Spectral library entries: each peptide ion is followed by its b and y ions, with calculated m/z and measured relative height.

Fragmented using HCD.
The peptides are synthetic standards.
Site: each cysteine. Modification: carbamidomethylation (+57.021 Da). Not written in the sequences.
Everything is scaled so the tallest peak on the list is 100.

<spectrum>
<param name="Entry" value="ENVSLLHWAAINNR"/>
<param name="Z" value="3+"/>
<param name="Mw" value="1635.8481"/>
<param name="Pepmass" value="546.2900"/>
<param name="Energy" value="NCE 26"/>
<mass>244.093 258.648 343.161 403.205 491.254 516.289 547.796 587.326 604.338 647.854 658.363 697.389 754.410 844.442 981.501</mass>
<y>14 1 2 11 25 10 29 22 29 100 16 34 5 21 3</y>
<label>"b2" "y4(2+)" "b3" "y3" "y8(2+)" "y4" "y9(2+)" "y5" "y10(2+)" "y11(2+)" "y6" "y12(2+)" "y13(2+)" "y7" "y8"</label>
</spectrum>

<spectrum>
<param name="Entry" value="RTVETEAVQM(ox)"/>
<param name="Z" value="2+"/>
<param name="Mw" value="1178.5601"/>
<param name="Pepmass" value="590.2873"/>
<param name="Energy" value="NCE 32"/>
<mass>166.053 294.112 358.682 393.180 394.201 486.267 587.315 716.357 787.394 886.463 1014.521</mass>
<y>59 31 4 5 3 11 7 56 100 95 49</y>
<label>"y1" "y2" "b6(2+)" "y3" "b7(2+)" "b4" "b5" "b6" "b7" "b8" "b9"</label>
</spectrum>

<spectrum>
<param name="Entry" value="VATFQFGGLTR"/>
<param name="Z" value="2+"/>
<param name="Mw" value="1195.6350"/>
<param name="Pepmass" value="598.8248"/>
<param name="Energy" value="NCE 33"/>
<mass>171.113 175.119 272.160 276.167 389.251 389.714 419.229 446.272 463.248 503.294 513.772 547.287 549.291 650.362 778.421 925.489 1026.537 1097.574</mass>
<y>56 11 32 9 4 5 2 10 5 70 2 2 1 100 74 37 37 12</y>
<label>"b2" "y1" "b3" "y2" "y3" "y7(2+)" "b4" "y4" "y8(2+)" "y5" "y9(2+)" "b5" "y10(2+)" "y6" "y7" "y8" "y9" "y10"</label>
</spectrum>

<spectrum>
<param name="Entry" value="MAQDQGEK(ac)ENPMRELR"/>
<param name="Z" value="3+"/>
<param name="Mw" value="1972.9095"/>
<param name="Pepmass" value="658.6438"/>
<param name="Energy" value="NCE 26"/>
<mass>175.119 203.085 288.203 331.143 401.224 446.170 458.245 522.766 574.229 607.819 672.340 700.851 764.880 822.394 886.423 921.942</mass>
<y>1 16 6 8 3 6 5 7 2 13 8 57 38 100 72 54</y>
<label>"y1" "b2" "y2" "b3" "y6(2+)" "b4" "y7(2+)" "y8(2+)" "b5" "y9(2+)" "y10(2+)" "y11(2+)" "y12(2+)" "y13(2+)" "y14(2+)" "y15(2+)"</label>
</spectrum>

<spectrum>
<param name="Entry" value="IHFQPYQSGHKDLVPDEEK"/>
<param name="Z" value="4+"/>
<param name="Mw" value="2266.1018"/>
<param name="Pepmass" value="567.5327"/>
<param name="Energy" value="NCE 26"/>
<mass>147.113 251.150 263.642 276.155 309.142 312.169 358.677 393.700 398.219 405.198 457.730 480.234 501.246 517.928 520.225 526.277 536.780 550.951 581.285 605.309 617.278 621.644 623.330 633.820 672.994 677.336 716.346 718.680 719.847 741.365 776.389 786.393 822.897 825.923 871.423 914.452 944.457 1072.552</mass>
<y>3 15 2 4 39 7 1 7 6 3 7 2 2 4 5 34 1 11 9 3 100 1 12 5 3 27 3 2 5 29 16 8 2 19 13 1 2 1</y>
<label>"y1" "b2" "b4(2+)" "y2" "y5(2+)" "b5(2+)" "y6(2+)" "b6(2+)" "b3" "y3" "b7(2+)" "b12(3+)" "b8(2+)" "b13(3+)" "y4" "b4" "y9(2+)" "b14(3+)" "y15(3+)" "y10(2+)" "y5" "b16(3+)" "b5" "y11(2+)" "y17(3+)" "y12(2+)" "y6" "y18(3+)" "b12(2+)" "y13(2+)" "b13(2+)" "b6" "y14(2+)" "b14(2+)" "y15(2+)" "b7" "y8" "y9"</label>
</spectrum>

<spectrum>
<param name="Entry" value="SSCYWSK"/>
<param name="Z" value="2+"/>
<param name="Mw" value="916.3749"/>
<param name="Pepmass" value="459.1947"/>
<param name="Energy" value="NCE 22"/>
<mass>147.113 175.071 234.145 335.102 372.163 415.679 420.224 498.165 583.287 684.245 743.318 771.277 830.350</mass>
<y>7 37 15 6 40 28 14 3 39 3 100 2 17</y>
<label>"y1" "b2" "y2" "b3" "y5(2+)" "y6(2+)" "y3" "b4" "y4" "b5" "y5" "b6" "y6"</label>
</spectrum>

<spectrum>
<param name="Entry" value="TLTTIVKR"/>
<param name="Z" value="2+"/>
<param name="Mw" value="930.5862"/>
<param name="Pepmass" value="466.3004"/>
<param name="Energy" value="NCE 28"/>
<mass>175.119 215.139 303.214 308.711 316.187 359.235 402.282 415.777 515.366 616.414 717.462 830.546</mass>
<y>7 37 3 2 6 31 10 9 12 29 100 2</y>
<label>"y1" "b2" "y2" "y5(2+)" "b3" "y6(2+)" "y3" "y7(2+)" "y4" "y5" "y6" "y7"</label>
</spectrum>

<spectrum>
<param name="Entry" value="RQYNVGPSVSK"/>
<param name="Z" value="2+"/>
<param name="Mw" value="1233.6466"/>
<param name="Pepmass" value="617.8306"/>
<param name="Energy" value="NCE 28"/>
<mass>147.113 234.145 333.213 359.685 517.298 562.273 574.320 661.342 718.363 902.448 1001.516 1088.548</mass>
<y>81 100 17 16 17 12 32 43 60 44 48 26</y>
<label>"y1" "y2" "y3" "b6(2+)" "y5" "b4" "y6" "b5" "b6" "b8" "b9" "b10"</label>
</spectrum>

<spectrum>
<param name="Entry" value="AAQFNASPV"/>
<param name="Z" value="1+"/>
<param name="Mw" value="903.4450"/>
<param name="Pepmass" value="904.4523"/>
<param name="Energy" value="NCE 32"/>
<mass>143.081 215.139 271.140 302.171 418.208 532.251 603.289 690.321</mass>
<y>22 100 99 21 30 42 71 34</y>
<label>"b2" "y2" "b3" "y3" "b4" "b5" "b6" "b7"</label>
</spectrum>

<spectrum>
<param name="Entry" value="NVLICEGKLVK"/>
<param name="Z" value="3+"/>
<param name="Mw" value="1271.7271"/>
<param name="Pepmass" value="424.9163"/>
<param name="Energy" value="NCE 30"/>
<mass>147.113 214.119 246.181 272.694 327.203 359.265 417.231 473.773 487.360 530.315 544.382 673.424 833.455 946.539</mass>
<y>26 24 10 6 4 9 60 52 3 22 20 26 100 13</y>
<label>"y1" "b2" "y2" "y5(2+)" "b3" "y3" "y7(2+)" "y8(2+)" "y4" "y9(2+)" "y5" "y6" "y7" "y8"</label>
</spectrum>

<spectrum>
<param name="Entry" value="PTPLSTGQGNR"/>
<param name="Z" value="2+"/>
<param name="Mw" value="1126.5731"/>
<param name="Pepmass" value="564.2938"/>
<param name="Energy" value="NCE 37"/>
<mass>175.119 199.108 346.183 465.244 474.242 515.767 531.263 632.311 719.343 832.427 929.480 1030.528</mass>
<y>4 16 5 16 3 1 15 20 100 38 80 6</y>
<label>"y1" "b2" "y3" "y9(2+)" "y4" "y10(2+)" "y5" "y6" "y7" "y8" "y9" "y10"</label>
</spectrum>

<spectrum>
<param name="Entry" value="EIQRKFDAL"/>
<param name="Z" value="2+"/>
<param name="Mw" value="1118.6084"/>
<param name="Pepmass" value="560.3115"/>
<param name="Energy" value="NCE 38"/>
<mass>132.102 203.139 243.134 375.219 401.732 439.248 459.246 494.764 495.790 527.294 655.389 749.430 802.457 877.489 917.484 988.521 990.573</mass>
<y>64 35 11 8 19 9 58 20 17 30 59 32 26 92 100 16 9</y>
<label>"y1" "y2" "b2" "y6(2+)" "b6(2+)" "y7(2+)" "b7(2+)" "b8(2+)" "y8(2+)" "b4" "b5" "y6" "b6" "y7" "b7" "b8" "y8"</label>
</spectrum>